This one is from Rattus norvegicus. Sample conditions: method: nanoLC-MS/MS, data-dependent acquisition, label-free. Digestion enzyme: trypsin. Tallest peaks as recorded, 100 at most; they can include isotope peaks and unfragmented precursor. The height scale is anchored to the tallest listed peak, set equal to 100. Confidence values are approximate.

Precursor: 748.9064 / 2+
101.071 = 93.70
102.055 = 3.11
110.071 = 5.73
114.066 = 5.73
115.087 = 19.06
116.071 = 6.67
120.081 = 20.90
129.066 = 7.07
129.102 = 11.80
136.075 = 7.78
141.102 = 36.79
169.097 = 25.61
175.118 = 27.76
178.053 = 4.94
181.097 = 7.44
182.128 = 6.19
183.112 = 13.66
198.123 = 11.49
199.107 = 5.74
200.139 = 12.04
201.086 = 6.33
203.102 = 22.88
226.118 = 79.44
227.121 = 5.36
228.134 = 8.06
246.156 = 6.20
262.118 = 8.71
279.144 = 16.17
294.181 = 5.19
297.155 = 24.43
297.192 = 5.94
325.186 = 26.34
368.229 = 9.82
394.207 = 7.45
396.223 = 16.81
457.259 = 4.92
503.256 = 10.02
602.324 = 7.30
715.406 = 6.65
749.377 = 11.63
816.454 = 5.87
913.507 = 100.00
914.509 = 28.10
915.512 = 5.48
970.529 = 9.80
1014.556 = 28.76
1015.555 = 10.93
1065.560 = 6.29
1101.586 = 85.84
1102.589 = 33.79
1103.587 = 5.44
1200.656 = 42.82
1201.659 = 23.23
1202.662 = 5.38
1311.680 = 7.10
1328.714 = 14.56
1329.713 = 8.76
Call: APQVSTPTLVE(+57.02)AAR
Certainty: 75%
Could also be: none
Annotation:
- 175.118: y1
- 246.156: y2
- 503.256: y4
- 602.324: y5
- 715.406: y6
- 816.454: y7
- 913.507: y8
- 457.259: y8²⁺
- 1014.556: y9
- 1101.586: y10
- 1200.656: y11
- 1328.714: y12
- 169.097: b2
- 297.155: b3
- 396.223: b4
- 1311.680: y12-NH3
- 279.144: b3-H2O
- 141.102: a2
- 368.229: a4
- 181.097: internal TP-H2O
- 198.123: internal PQ-CO
- 199.107: internal TP
- 200.139: internal QV-CO
- 226.118: internal PQ
- 228.134: internal QV
- 325.186: internal PQV
- 101.071: immonium Q
- 227.121: internal PQ M+1
- 914.509: y8 M+1
- 915.512: y8 M+2
- 1015.555: y9 M+1
- 1102.589: y10 M+1
- 1103.587: y10 M+2
- 1201.659: y11 M+1
- 1202.662: y11 M+2
- 1329.713: y12 M+1